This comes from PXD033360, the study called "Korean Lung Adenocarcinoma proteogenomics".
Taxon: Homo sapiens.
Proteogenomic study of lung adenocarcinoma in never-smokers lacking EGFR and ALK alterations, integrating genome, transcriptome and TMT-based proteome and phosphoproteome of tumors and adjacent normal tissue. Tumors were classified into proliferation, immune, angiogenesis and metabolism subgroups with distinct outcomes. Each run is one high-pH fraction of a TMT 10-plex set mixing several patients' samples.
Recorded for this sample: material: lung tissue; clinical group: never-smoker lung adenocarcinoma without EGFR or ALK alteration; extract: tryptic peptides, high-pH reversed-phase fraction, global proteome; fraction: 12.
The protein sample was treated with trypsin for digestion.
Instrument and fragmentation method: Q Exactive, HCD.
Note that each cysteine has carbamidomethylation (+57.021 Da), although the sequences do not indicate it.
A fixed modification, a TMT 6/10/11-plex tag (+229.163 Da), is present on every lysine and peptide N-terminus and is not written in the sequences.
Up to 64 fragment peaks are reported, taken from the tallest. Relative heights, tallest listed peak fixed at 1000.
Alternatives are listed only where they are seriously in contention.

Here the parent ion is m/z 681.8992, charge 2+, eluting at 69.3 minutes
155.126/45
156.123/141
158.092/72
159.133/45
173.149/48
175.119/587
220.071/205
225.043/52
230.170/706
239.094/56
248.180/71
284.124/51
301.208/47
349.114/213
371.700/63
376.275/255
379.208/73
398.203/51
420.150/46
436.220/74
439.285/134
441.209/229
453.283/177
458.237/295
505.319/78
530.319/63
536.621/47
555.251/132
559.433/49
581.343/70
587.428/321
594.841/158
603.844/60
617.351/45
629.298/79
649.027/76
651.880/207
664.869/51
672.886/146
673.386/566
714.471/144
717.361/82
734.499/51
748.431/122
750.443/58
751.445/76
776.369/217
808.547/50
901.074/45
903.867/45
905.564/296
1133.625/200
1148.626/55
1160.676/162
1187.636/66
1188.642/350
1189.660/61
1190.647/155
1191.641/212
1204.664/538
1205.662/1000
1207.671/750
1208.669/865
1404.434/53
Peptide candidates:
* KFGNPGER 0.95
Mods: only the fixed ones; Explained intensity: 36%; Bonds covered: 5 of 7; Observed mass: 1361.784 Da; Residues the ladder does not order: G3-N4, P5-G6
Ions assigned:
175.119: y(1)
458.237: y(4)
629.298: y(6)
776.369: y(7)
587.428: b(1)
734.499: b(2)
905.564: b(4)
453.283: b(4)(2+)
530.319: b(6)(2+)
594.841: b(7)(2+)
158.092: y(1)-NH3
441.209: y(4)-NH3
555.251: y(5)-NH3
559.433: a(1)
672.886: precursor-H2O(2+)
673.386: precursor-NH3(2+)
284.124: internal PGE
230.170: tag ion